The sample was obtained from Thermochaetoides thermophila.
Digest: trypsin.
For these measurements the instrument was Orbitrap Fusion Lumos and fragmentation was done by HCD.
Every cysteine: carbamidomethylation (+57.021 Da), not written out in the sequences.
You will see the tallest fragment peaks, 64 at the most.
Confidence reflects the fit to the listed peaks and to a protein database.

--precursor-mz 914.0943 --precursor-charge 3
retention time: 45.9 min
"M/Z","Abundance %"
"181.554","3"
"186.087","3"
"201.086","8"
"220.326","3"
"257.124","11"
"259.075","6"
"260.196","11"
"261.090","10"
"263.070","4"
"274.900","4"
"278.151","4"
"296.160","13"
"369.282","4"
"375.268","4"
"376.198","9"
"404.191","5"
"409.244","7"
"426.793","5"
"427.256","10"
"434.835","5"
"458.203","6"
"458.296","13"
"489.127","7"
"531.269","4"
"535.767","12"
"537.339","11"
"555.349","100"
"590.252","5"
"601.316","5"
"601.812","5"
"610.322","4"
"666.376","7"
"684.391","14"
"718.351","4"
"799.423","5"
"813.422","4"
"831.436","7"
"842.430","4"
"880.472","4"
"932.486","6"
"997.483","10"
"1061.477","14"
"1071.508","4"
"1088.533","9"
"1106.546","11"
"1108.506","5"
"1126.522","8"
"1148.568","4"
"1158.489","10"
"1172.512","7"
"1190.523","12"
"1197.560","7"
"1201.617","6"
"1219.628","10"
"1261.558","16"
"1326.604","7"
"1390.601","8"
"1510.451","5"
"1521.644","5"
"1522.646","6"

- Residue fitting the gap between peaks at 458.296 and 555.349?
  Gap of 97.053 observed, consistent with residue mass 97.053 for proline (P).

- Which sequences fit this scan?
  AANFADKLTSSLMEAEM(ox)DDEPPTLK (0.99)

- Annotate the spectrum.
  260.196: y2 +LK
458.296: y4 +PT
555.349: y5 +P
684.391: y6 +E
799.423: y7 +D
1061.477: y9 +M(ox)D
1190.523: y10 +E
1261.558: y11 +A
1390.601: y12 +E
1521.644: y13 +M
257.124: b3 +AAN
404.191: b4 +F
590.252: b6 +AD
718.351: b7 +K
831.436: b8 +L
932.486: b9 +T
1106.546: b11 +SS
1219.628: b12 +L
610.322: b12 2+
537.339: y5-H2O
666.376: y6-H2O
997.483: y9-CH4SO
1126.522: y10-CH4SO
1172.512: y10-H2O
1197.560: y11-CH4SO
1326.604: y24-NH3 2+
458.203: b5-NH3
813.422: b8-H2O
1088.533: b11-H2O
1201.617: b12-H2O
601.316: b12-H2O 2+
376.198: a4
186.087: internal AN
201.086: internal EA
261.090: internal ME
263.070: internal M(ox)D
278.151: internal PPT-H2O
296.160: internal PPT
409.244: internal PPTL
601.812: b12-H2O 2+ isotope
1522.646: y13 isotope